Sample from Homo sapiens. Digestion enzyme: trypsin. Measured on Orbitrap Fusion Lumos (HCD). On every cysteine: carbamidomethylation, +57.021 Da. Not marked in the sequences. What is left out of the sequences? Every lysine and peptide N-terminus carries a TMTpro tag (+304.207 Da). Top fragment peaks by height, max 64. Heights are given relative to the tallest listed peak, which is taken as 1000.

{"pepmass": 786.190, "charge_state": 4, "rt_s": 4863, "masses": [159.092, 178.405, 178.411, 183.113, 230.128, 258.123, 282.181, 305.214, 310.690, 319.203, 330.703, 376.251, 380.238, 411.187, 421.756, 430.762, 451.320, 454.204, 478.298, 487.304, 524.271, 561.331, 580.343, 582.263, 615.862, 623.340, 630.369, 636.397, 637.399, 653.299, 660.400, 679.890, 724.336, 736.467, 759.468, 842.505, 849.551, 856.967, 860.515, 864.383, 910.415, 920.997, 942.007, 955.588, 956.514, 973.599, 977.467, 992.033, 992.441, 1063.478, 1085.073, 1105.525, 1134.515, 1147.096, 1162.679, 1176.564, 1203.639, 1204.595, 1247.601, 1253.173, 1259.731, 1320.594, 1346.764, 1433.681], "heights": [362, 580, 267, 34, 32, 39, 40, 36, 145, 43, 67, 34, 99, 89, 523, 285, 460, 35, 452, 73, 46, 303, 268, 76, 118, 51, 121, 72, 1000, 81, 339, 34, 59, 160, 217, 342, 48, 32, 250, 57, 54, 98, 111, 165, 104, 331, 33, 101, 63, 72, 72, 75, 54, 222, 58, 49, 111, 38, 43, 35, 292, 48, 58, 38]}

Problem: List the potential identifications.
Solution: AGQVVTIWAAGAGATHSPPTDLVWK
Estimated confidence: 99%

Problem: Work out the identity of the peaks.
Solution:
imm W	159.092
int WA-CO	230.128
int WA	258.123
cleaved tag	305.214
y2-NH3 2+	310.690
y2 2+	319.203
b1	376.251
int PPTD	411.187
y1	451.320
int PPTDL	524.271
b3	561.331
int PPTDLV	623.340
y8 2+	630.369
y2	637.399
b4	660.400
y3	736.467
b5	759.468
b6-H2O	842.505
y4	849.551
y13 2+	856.967
b6	860.515
y15 2+	920.997
b17 2+	942.007
b7-H2O	955.588
y16 2+	956.514
b7	973.599
y17 2+	992.033
y18 2+	1085.073
b21 2+	1147.096
y7	1162.679
b22 2+	1203.639
b23 2+	1253.173
y8	1259.731
y9	1346.764

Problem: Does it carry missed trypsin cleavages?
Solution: Zero missed sites.